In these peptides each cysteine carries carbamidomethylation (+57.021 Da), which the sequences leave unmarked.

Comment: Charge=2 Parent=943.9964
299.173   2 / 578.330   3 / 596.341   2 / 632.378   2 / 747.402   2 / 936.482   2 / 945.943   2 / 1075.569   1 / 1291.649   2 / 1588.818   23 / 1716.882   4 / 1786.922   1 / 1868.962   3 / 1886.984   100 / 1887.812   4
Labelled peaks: b3 at 299.173; b6-H2O at 578.330; b6 at 596.341; y6 at 632.378; y7 at 747.402; y9 at 1075.569; y11 at 1291.649; y14 at 1588.818; y15 at 1716.882; prec at 1886.984
Candidate sequences:
1. VAQPSITDNK(+86.04)DGTVTVR - 40%
2. anything else - 60%
Neutral mass: 1885.978 Da

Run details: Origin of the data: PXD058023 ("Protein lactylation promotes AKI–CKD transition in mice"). This one is from Mus musculus. The study asks whether protein lactylation drives the transition from acute kidney injury to chronic kidney disease in mice. Severe and moderate ischemic AKI models (35 or 25 min bilateral renal ischemia) were compared, and the lactylome of kidney tissue was profiled over time after injury. Enzyme: trypsin. Instrument used: timsTOF Pro. Note that fragments of known charge are reported as if singly charged.